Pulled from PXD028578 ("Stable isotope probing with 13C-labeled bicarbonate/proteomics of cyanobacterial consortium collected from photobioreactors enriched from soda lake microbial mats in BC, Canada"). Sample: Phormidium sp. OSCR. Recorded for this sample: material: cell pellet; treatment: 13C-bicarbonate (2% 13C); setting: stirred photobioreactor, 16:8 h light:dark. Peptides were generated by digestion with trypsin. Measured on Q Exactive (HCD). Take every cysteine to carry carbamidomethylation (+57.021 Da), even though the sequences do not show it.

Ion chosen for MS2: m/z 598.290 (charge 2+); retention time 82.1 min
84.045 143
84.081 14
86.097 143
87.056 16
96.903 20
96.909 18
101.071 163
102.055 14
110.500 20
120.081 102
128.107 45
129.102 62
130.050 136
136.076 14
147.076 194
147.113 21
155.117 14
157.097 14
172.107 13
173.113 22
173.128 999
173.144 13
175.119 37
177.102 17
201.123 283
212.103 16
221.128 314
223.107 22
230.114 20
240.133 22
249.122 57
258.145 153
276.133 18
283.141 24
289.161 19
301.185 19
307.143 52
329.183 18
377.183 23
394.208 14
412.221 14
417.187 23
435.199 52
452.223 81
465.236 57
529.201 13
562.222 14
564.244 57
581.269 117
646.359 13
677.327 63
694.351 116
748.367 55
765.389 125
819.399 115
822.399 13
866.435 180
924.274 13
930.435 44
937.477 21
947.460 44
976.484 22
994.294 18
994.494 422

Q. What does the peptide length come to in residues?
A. 10 residues long.

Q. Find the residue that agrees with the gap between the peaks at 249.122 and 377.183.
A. The gap is 128.061, which matches glutamine (Q), residue mass 128.059.

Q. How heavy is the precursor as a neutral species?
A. Evaluating 2 × (m/z − 1.00728) gives 1194.565 Da.

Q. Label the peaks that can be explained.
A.
147.113,y1 +K
307.143,y2 +C
435.199,y3 +Q
564.244,y4 +E
677.327,y5 +L
748.367,y6 +A
819.399,y7 +A
947.460,y8 +Q
249.122,b2 +TF
377.183,b3 +Q
129.102,y1-H2O
417.187,y3-H2O
930.435,y8-NH3
221.128,a2
84.045,imm. E-H2O
84.081,imm. K-NH3
86.097,imm. L/I
101.071,imm. Q
102.055,imm. E
120.081,imm. F

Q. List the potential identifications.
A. TFQAALEQCK [0.99]

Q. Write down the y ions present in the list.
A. y1, y2, y3, y4, y5, y6, y7 and y8.